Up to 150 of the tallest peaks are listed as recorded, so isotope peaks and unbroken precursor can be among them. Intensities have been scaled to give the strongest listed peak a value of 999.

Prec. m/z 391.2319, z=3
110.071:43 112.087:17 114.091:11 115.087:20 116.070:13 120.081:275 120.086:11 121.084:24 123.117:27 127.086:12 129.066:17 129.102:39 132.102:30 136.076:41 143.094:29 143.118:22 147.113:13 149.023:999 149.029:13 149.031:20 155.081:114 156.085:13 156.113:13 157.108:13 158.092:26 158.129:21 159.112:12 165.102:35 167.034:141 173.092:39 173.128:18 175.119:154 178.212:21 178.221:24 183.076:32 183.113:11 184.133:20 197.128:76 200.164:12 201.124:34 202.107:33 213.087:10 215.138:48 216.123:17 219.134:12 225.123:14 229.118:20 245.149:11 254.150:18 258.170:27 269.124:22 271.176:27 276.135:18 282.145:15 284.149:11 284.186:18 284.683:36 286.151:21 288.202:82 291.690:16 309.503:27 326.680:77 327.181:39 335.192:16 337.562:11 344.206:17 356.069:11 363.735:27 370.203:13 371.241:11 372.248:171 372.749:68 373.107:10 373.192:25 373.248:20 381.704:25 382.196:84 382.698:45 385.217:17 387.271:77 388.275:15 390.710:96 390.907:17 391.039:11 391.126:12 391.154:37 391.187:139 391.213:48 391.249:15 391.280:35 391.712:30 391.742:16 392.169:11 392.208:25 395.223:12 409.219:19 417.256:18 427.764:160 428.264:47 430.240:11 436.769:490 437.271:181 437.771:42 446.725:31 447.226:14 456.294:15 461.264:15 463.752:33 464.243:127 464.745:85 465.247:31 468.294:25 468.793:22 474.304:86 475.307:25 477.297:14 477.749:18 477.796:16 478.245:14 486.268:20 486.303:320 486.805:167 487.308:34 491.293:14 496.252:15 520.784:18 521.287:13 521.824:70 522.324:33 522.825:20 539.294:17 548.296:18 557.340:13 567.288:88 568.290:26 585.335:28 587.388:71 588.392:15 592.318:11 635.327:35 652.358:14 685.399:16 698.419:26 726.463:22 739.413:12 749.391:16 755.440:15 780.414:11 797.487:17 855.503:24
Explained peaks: 175.119: y1 +R | 288.202: y2 +L | 387.271: y3 +V | 474.304: y4 +S | 587.388: y5 +L | 372.248: y6++ +R | 436.769: y7++ +E | 486.303: y8++ +V | 521.824: y9++ +A | 157.108: y1-H2O | 158.092: y1-NH3 | 271.176: y2-NH3 | 456.294: y4-H2O | 726.463: y6-NH3 | 363.735: y6-NH3++ | 855.503: y7-NH3 | 427.764: y7-H2O++ | 477.297: y8-H2O++ | 183.076: b2-H2O | 282.145: b3-H2O | 567.288: b5-H2O | 284.149: b5-H2O++ | 173.092: a2 | 385.217: int. VER | 486.268: int. ERLS | 112.087: Imm-R-NH3 | 372.749: y6++ iso1 | 373.248: y6++ iso2 | 388.275: y3 iso1 | 428.264: y7-H2O++ iso1 | 437.271: y7++ iso1 | 437.771: y7++ iso2 | 475.307: y4 iso1 | 477.796: y8-H2O++ iso1 | 486.805: y8++ iso1 | 487.308: y8++ iso2 | 522.324: y9++ iso1 | 522.825: y9++ iso2 | 568.290: b5-H2O iso1 | 588.392: y5 iso1
Top hit: EAVERLSVLR
ID confidence: very high
Monoisotopic mass: 1170.6721 Da | Mass error: +1.5 ppm | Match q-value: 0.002 | Protein match: UBX domain-containing protein 6 (UBXN6, Q9BZV1) | Location: 309-318 | Order taken from the database: none

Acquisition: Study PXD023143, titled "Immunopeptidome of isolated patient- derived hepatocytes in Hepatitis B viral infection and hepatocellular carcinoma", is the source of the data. The sample comes from Homo sapiens. A protease was not used on the sample before the peptides were measured. Fragmentation was carried out by HCD, with Orbitrap Fusion Lumos as the instrument.